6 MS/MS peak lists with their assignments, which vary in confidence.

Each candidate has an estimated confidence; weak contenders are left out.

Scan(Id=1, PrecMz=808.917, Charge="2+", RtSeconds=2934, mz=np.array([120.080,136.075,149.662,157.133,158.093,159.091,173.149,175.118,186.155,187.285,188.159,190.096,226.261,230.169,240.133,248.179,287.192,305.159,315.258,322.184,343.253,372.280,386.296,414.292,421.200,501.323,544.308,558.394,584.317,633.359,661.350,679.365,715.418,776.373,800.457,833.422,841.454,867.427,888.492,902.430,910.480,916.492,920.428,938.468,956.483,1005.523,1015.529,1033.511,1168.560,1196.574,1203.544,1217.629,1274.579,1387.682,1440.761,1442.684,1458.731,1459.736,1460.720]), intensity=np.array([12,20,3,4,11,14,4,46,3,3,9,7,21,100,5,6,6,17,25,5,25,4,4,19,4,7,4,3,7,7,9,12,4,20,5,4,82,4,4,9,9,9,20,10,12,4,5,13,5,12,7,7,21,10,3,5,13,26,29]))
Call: [+229.1629]-IASC[+57.0215]N[+0.9840]GSIYVFR - 0.99
Source protein: Kelch repeat and BTB domain-containing protein 4 (KBTBD4, Q9NVX7)
Protein positions: 485-496
Annotation: 230.169 -> intact tag; 841.454 -> y7+; 175.118 -> y1+; 315.258 -> a1+; 343.253 -> b1+; 1274.579 -> y11+; 136.075 -> Imm-Y; 776.373 -> b5+; 920.428 -> b7+; 414.292 -> b2+; 305.159 -> y2-NH3+; 1033.511 -> b8+; 956.483 -> y8+; 1196.574 -> b9+; 120.080 -> Imm-F; 158.093 -> y1-NH3+; 938.468 -> y8-H2O+; 661.350 -> b4+; 902.430 -> b7-H2O+; 633.359 -> a4+; 584.317 -> y4+; 501.323 -> b3+; 1203.544 -> y10+; 322.184 -> y2+; 1005.523 -> a8+; 386.296 -> a2+

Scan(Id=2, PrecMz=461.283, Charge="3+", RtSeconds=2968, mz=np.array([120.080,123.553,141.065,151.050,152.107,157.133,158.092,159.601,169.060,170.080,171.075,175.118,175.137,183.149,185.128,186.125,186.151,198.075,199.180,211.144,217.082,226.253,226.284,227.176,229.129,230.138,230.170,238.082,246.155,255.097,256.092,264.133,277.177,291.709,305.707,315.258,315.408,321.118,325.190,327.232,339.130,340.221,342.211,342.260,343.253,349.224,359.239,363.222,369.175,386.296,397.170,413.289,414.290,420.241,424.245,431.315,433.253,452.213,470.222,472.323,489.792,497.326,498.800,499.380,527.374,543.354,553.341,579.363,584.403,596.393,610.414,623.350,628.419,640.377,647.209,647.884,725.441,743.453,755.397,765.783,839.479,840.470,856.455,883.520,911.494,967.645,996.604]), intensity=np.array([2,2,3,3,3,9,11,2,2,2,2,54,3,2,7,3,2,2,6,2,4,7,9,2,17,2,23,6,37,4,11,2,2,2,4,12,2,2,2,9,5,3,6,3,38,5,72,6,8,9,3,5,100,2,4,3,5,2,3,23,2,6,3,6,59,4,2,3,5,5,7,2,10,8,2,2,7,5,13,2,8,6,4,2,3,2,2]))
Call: no confident match

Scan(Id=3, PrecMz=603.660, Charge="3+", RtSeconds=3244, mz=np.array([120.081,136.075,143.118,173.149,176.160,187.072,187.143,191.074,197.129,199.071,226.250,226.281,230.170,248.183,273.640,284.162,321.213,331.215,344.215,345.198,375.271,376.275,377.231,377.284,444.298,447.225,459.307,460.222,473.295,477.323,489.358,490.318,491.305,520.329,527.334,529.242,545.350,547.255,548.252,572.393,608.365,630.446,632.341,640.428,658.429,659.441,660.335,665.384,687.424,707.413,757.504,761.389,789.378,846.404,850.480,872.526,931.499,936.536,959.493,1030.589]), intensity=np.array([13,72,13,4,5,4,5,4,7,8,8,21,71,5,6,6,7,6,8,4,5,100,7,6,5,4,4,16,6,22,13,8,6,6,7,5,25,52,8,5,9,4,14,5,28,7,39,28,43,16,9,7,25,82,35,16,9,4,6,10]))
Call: [+229.1629]-DDSIEGIYDT[-18.0106]LK[+229.1629] - 0.85
Source protein: Ribonucleoside-diphosphate reductase large subunit (RRM1, P23921)
Protein positions: 225-236
Annotation: 376.275 -> y1+; 846.404 -> b6+; 136.075 -> Imm-Y; 230.170 -> intact tag; 547.255 -> b3+; 687.424 -> y4+; 660.335 -> b4+; 850.480 -> y5+; 789.378 -> b5+; 460.222 -> b2+; 632.341 -> a4+; 489.358 -> y2+; 199.071 -> internal-DT[-18.0106]; 344.215 -> y4++; 197.129 -> internal-T[-18.0106]L; 761.389 -> a5+; 959.493 -> b7+; 572.393 -> y3+; 529.242 -> b3-H2O+; 345.198 -> b1+; 187.072 -> internal-EG

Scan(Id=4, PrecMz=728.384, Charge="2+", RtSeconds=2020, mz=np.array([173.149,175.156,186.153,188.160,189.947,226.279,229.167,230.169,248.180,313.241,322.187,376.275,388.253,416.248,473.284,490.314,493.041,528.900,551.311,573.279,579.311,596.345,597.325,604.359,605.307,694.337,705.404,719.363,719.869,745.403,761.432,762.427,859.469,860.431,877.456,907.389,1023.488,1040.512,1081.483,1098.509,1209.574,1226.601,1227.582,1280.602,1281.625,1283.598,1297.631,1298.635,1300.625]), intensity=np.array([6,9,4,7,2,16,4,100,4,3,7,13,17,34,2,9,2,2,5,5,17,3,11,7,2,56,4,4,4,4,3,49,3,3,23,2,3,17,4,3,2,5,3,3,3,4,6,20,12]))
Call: [+229.1629]-WYN[+0.9840]GTNNK[+229.1629] - 0.99
Source protein: Aspartate aminotransferase, cytoplasmic (GOT1, P17174)
Protein positions: 123-130
Annotation: 230.169 -> intact tag; 694.337 -> b3+; 762.427 -> y5+; 416.248 -> b1+; 877.456 -> y6+; 1040.512 -> y7+; 388.253 -> a1+; 579.311 -> b2+; 376.275 -> y1+; 490.314 -> y2+; 604.359 -> y3+; 551.311 -> a2+; 745.403 -> y5-NH3+; 719.869 -> precursor-NH3++; 705.404 -> y4+; 1023.488 -> y7-NH3+; 860.431 -> y6-NH3+

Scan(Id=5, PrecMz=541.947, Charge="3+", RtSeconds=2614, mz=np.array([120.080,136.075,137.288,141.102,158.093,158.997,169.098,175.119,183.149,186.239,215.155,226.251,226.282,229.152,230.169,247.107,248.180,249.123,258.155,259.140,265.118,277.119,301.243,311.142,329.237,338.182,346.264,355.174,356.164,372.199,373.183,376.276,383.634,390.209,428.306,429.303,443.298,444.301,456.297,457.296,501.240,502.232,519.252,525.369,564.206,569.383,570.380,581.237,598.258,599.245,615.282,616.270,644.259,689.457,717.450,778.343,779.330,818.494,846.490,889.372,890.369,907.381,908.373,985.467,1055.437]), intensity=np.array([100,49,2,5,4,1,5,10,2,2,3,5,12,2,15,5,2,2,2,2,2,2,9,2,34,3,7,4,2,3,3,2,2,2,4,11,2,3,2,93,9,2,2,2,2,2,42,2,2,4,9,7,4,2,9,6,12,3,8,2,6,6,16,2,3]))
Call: unassigned

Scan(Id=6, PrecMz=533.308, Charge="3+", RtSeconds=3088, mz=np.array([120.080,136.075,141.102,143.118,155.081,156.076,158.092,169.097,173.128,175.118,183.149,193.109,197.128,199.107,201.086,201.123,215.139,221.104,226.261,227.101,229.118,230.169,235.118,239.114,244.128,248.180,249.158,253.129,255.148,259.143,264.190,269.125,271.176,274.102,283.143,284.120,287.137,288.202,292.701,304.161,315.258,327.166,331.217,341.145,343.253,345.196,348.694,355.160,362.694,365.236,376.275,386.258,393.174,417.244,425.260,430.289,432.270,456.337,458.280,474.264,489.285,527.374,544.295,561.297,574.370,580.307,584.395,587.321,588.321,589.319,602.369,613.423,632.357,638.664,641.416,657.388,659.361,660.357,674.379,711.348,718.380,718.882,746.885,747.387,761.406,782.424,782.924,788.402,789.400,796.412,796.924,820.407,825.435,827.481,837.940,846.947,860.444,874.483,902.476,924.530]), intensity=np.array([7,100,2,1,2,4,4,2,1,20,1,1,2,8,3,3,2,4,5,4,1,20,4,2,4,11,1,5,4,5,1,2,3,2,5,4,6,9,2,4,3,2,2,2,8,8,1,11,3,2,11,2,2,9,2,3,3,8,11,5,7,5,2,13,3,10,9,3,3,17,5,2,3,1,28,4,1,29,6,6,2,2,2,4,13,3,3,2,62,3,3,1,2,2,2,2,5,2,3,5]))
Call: [+229.1629]-ILAGGPADLSGELR - 0.99
Annotation: 789.400 -> y7+; 641.416 -> b5+; 230.169 -> intact tag; 175.118 -> y1+; 561.297 -> y5+; 288.202 -> y2+; 417.244 -> y3+; 584.395 -> b4+; 343.253 -> b1+; 456.337 -> b2+; 674.379 -> y6+; 860.444 -> y8+; 474.264 -> y4+; 527.374 -> b3+; 924.530 -> b8+; 158.092 -> y1-NH3+; 315.258 -> a1+; 271.176 -> y2-NH3+; 274.102 -> internal-SGE; 613.423 -> a5+; 341.145 -> internal-GPAD

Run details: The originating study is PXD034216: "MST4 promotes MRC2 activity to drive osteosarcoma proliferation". Sample species: Homo sapiens. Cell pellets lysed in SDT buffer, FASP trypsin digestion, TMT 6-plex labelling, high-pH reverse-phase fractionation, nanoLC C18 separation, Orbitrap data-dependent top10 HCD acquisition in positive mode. The sample: strain: SaOS-2; material: osteosarcoma cells; tmt mix: MST4 overexpression and empty vector control, three replicates each. The digest was prepared with trypsin. Spectra were acquired by HCD fragmentation; the instrument was Orbitrap Fusion.